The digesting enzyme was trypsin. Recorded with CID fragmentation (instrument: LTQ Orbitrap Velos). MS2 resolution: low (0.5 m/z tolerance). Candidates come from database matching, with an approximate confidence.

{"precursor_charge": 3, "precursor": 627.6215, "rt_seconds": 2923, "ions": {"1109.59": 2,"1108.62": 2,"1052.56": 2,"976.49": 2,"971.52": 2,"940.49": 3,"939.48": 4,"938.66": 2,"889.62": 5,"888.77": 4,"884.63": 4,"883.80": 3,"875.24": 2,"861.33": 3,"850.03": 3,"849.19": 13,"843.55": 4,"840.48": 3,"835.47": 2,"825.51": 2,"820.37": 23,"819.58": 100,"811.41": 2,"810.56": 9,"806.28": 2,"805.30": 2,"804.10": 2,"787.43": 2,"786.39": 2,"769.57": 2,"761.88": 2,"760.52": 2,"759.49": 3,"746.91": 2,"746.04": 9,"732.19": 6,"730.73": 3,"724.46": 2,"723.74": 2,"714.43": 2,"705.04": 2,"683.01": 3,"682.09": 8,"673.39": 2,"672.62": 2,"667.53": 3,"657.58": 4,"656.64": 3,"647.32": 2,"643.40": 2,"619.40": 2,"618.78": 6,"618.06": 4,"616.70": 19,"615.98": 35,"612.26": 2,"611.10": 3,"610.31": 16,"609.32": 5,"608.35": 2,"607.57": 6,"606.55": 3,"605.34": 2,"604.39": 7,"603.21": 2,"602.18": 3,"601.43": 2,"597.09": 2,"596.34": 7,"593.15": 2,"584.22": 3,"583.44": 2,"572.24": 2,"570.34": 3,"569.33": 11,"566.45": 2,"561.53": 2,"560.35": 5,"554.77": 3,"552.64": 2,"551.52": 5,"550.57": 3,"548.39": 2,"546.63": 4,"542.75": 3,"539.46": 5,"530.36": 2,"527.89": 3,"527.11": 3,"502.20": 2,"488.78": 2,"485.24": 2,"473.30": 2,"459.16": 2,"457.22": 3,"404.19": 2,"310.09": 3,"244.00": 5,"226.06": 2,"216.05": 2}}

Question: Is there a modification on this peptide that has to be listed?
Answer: None.

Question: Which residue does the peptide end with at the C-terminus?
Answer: K = lysine.

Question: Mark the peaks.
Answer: 216.05 a2, 244.00 b2, 310.09 y2, 457.22 y3, 488.78 y7²⁺, 615.98 b5, 732.19 y5, 746.04 y12²⁺, 810.56 y13-H2O²⁺, 819.58 y13²⁺, 861.33 y6, 976.49 y7

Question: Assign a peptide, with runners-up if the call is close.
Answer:
* NEFKPGMTDEQFFYK 0.99

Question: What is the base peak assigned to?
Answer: That peak, m/z 819.58, is y13²⁺: the last 13 residues (FKPGMTDEQFFYK), charge 2+.

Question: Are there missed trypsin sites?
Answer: No missed sites.